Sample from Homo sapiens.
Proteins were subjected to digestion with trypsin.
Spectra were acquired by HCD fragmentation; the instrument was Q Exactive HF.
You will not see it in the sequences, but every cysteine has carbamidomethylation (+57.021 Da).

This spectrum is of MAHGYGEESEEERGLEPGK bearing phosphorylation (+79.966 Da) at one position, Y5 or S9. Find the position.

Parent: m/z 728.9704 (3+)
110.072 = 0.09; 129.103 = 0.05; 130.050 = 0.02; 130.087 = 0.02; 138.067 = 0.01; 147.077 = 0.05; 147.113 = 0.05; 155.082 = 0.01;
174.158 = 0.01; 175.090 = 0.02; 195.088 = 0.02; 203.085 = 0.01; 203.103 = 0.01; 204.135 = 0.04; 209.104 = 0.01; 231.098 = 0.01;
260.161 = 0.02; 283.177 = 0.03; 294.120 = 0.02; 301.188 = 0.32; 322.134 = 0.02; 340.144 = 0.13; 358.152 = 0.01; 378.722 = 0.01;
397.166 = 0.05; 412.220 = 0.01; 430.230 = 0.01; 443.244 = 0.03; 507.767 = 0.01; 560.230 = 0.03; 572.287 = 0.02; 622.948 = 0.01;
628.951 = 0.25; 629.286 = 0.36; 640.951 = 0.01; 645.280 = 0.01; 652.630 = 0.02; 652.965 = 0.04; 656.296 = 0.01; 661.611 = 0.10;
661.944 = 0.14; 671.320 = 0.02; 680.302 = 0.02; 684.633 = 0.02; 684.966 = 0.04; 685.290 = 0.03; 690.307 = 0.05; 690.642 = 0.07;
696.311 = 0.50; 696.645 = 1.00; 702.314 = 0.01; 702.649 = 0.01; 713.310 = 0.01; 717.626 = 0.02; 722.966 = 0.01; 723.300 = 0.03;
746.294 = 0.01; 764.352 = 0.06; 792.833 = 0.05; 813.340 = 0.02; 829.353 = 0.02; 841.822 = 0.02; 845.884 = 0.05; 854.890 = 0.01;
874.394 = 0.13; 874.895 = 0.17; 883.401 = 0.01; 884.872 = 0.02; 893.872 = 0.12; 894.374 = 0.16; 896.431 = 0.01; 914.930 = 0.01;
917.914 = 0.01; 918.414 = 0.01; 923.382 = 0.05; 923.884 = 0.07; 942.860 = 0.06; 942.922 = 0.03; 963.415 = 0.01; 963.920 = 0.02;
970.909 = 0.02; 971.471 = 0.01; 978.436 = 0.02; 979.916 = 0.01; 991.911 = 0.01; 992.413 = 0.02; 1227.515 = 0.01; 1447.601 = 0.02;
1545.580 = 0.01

S9 fits b5 at 560.230, b7 at 746.294 and y14++ at 813.340; the alternative, Y5, fails to. The position is S9, as in MAHGYGEES[+79.9663]EEERGLEPGK.

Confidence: 99%
Peaks accounted for: 147.11 y1; 204.14 y2; 301.19 y3; 430.23 y4; 378.72 y7++; 443.24 y8++; 507.77 y9++; 572.29 y10++; 813.34 y14++; 923.38 y16++; 991.91 y17++; 661.61 y17+++; 685.29 y18+++; 203.09 b2; 340.14 b3; 397.17 b4; 560.23 b5; 746.29 b7; 942.86 b16++; 129.10 y1-H2O; 130.09 y1-NH3; 283.18 y3-H2O; 412.22 y4-H2O; 671.32 y12-H3PO4++; 764.35 y14-H3PO4++; 845.88 y15-H3PO4++; 874.39 y16-H3PO4++; 942.92 y17-H3PO4++; 978.44 y18-H3PO4++; 322.13 b3-H2O; 829.35 b15-H3PO4++; 893.87 b16-H3PO4++; 970.91 b18-H3PO4++; 175.09 a2; 696.31 prec-H3PO4+++; 722.97 prec-H2O+++; 723.30 prec-NH3+++; 358.15 int HGY; 110.07 imm. H; 661.94 y17+++ M+1; 696.65 prec-H3PO4+++ M+1; 874.90 y16-H3PO4++ M+1; 894.37 b16-H3PO4++ M+1; 923.88 y16++ M+1; 992.41 y17++ M+1